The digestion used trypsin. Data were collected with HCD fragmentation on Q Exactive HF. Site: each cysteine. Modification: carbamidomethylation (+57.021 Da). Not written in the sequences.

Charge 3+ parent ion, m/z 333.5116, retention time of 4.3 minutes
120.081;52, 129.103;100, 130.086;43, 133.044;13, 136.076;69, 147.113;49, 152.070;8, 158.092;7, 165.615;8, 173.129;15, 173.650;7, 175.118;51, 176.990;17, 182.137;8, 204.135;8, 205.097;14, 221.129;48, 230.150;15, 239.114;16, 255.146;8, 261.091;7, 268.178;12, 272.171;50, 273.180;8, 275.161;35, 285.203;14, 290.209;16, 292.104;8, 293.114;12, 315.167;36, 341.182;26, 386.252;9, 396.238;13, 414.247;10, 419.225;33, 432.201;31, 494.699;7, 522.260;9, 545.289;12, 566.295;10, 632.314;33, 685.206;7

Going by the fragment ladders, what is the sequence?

Precursor (3+) at m/z 333.5116: neutral mass 997.513 Da.

y series from the C-terminal end, starting value H2O + H+ (19.018):
y1 175.118: +156.100 = R
y2 272.171: +97.053 = P
y3 432.201: +160.030 = C(+57.02)
y4 545.289: +113.088 = L/I
y5 632.314: +87.025 = S
Gap between the last y ion and the whole peptide (MH+): 366.21 = a gap that this step does not resolve

Sequence with mass gaps: (366.21 Da)SLCPR. L stands for leucine or isoleucine, which have the same mass.

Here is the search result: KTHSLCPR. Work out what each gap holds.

366.21 Da is KTH, whose residues add up to 366.202.
Whole peptide: calculated 997.513 Da, measured 997.513.

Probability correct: 0.99
Fragment matches: y1 +R 175.118, y2 +P 272.171, y3 +C 432.201, y4 +L 545.289, y5 +S 632.314, b2 +KT 230.150, y1-NH3 158.092, y2-NH3 255.146, b5-H2O++ 275.161, imm C(cam) 133.044